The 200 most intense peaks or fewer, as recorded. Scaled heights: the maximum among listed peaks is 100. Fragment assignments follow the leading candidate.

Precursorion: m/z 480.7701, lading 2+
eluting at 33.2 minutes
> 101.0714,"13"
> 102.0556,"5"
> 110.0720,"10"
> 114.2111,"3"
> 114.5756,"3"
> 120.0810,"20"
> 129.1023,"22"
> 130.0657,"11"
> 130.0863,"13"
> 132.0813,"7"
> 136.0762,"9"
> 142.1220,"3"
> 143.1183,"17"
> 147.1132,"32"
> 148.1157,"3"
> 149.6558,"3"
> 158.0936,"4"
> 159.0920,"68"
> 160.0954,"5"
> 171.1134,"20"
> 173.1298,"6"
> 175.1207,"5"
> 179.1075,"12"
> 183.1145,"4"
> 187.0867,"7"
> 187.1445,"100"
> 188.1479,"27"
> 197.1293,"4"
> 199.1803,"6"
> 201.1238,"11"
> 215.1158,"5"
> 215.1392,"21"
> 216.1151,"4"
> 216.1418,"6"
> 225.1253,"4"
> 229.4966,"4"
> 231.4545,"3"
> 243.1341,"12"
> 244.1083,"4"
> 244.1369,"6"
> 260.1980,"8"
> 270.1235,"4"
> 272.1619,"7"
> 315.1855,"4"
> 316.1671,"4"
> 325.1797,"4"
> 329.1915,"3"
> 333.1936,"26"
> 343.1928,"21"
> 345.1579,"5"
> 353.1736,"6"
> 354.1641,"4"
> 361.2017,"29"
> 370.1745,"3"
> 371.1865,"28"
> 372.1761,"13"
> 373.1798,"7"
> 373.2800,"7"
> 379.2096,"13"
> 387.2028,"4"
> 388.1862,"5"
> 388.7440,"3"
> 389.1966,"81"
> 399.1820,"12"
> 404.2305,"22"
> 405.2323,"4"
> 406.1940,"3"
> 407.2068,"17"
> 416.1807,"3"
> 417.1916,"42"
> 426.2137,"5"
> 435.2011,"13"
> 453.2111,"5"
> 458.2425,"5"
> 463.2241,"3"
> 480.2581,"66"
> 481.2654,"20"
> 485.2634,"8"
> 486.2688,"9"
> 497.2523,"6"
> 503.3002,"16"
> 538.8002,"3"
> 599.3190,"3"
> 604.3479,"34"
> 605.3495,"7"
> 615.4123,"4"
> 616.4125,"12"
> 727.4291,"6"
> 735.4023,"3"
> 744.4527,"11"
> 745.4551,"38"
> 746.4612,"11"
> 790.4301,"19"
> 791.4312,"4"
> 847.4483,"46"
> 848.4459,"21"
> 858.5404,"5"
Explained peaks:
159.0920  W immonium
847.4483  y7
604.3479  y5
147.1132  y1
333.1936  y2
129.1023  y1-H2O
404.2305  y3
848.4459  y7 13C
171.1134  b2
790.4301  y6
143.1183  a2
503.3002  y4
130.0863  y1-NH3
486.2688  y4-NH3
272.1619  TVA internal
605.3495  y5 13C
160.0954  W immonium 13C
458.2425  b4
345.1579  GWT internal
405.2323  y3 13C
387.2028  y3-NH3
791.4312  y6 13C
316.1671  y2-NH3
315.1855  y2-H2O
148.1157  y1 13C
Possible peptides: {"LGWTVAWK": "high"}
PTMs: none; Elemental formula: C48H69N11O10; Theoretical neutral mass: 959.5229 Da; Backbone bonds with an ion: 7 of 7; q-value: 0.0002; Specificity: one end was not made by the enzyme; Order taken from the database: none

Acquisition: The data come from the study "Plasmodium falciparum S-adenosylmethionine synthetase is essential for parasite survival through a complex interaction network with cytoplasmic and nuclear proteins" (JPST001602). The study characterises S-adenosylmethionine synthetase (PfSAMS) of Plasmodium falciparum with a conditional knockdown and proximity-dependent biotin identification (BioID). Parasite lines expressing PfSAMS fused to GFP-BirA were biotin-labelled, and biotinylated proteins from schizonts or gametocytes were enriched on streptavidin and compared with controls to define the PfSAMS interaction network. Experimental condition: organism: Plasmodium falciparum; strain: NF54; extract: streptavidin pull-down of biotinylated proteins; method: nanoLC-MS/MS Orbitrap Exploris 480 DDA positive mode. Digestion: trypsin. Spectra were acquired by HCD fragmentation.